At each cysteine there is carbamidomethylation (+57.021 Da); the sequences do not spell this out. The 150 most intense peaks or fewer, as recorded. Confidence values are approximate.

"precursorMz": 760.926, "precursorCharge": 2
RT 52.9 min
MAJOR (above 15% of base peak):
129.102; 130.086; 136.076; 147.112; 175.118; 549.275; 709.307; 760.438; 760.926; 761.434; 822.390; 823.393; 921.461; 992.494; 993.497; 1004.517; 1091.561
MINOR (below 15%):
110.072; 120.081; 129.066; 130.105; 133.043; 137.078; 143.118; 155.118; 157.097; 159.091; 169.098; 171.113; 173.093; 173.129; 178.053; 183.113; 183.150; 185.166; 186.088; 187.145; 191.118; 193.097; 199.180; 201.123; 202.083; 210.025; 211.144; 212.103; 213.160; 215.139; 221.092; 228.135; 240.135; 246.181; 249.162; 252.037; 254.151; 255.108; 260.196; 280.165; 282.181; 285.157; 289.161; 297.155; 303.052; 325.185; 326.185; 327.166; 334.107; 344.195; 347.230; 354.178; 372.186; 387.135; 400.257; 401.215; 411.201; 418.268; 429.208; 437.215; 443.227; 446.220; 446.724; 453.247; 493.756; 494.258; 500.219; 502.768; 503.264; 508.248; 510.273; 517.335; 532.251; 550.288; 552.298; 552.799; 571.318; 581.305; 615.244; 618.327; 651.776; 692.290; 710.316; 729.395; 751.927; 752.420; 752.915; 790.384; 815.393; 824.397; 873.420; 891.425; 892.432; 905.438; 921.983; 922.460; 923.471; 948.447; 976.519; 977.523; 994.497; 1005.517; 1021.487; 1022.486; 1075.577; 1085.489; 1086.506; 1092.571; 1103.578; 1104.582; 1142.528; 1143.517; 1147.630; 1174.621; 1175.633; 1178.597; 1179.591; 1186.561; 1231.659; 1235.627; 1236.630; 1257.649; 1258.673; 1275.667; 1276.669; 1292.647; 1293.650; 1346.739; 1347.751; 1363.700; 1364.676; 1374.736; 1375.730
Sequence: RYANIGDTIVATVK
Posterior probability: 99%
Intensity explained: 43%
Backbone bonds with an ion: 8 of 13
Residues whose order the peaks leave open: R1-I5, G6-D7
What each peak is:
- 147.112: y1
- 246.181: y2
- 347.230: y3
- 418.268: y4
- 517.335: y5
- 618.327: b5
- 790.384: b7
- 891.425: b8
- 446.220: b8^2+
- 1004.517: b9
- 502.768: b9^2+
- 1103.578: b10
- 552.298: b10^2+
- 1174.621: b11
- 1275.667: b12
- 1374.736: b13
- 129.102: y1-H2O
- 130.086: y1-NH3
- 400.257: y4-H2O
- 1346.739: y13-H2O
- 873.420: b8-H2O
- 437.215: b8-H2O^2+
- 493.756: b9-H2O^2+
- 1257.649: b12-H2O
- 976.519: a9
- 751.927: precursor-H2O^2+
- 760.926: precursor^2+
- 136.076: immonium Y
- 130.105: y1-H2O isotope
- 137.078: immonium Y isotope
- 446.724: b8^2+ isotope
- 494.258: b9-H2O^2+ isotope
- 503.264: b9^2+ isotope
- 552.799: b10^2+ isotope
- 761.434: precursor^2+ isotope
- 892.432: b8 isotope
- 977.523: a9 isotope
- 1005.517: b9 isotope
- 1104.582: b10 isotope
- 1175.633: b11 isotope
- 1276.669: b12 isotope
- 1347.751: y13-H2O isotope
- 1375.730: b13 isotope
Looks chimeric with: GVAGGSVAVLCPYNR (2+), giving b2 157.097, y1 175.118, b3 228.135, b4 285.157, y2 289.161, b6 429.208, y4 549.275, y5 709.307, y6 822.390, y7 921.461, y8 992.494, y9 1091.561, y10 1178.597, y11 1235.627, y12 1292.647

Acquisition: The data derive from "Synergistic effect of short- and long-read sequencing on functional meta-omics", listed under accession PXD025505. The study compares short-read, long-read and hybrid metagenomic assemblies for gene and protein prediction. For one human fecal sample from a healthy volunteer, metatranscriptomic and metaproteomic data were used to check the metagenome-based protein predictions. The single metaproteomic run is searched against the predicted protein databases. The sample: organism: human gut metagenome; material: feces; clinical group: healthy; extract: protein fraction from sequential DNA/RNA/protein extraction, in-gel tryptic digest. Digest: trypsin. These spectra were measured on Q Exactive HF.